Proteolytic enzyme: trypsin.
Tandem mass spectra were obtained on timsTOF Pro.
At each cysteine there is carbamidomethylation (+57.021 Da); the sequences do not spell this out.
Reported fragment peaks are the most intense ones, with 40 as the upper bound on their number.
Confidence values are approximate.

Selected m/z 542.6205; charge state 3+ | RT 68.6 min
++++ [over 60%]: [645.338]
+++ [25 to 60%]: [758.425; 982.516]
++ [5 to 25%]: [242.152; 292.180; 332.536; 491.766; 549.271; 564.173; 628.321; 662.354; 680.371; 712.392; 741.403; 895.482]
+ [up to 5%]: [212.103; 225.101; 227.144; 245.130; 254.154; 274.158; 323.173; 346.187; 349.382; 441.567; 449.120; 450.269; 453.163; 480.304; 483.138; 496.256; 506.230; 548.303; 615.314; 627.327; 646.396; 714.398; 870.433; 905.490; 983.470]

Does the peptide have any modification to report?
No, nothing to report.

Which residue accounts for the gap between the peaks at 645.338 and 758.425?
The gap equals 113.087 and corresponds to leucine or isoleucine (L/I), which has a residue mass of 113.084.

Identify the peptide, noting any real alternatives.
1) AMVAASLSHLPLMER [99%]

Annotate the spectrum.
242.152,internal VAA
245.130,internal LM
274.158,a3
323.173,y5(2+)
491.766,y8(2+)
548.303,y9(2+)
645.338,y5
712.392,y13(2+)
741.403,y6-NH3
758.425,y6
895.482,y7
982.516,y8

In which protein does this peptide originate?
Apolipoprotein M (A0A8D0DDP5, Sander lucioperca), residues 44 to 58.

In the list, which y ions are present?
y5, y6, y7, y8, y9 and y13.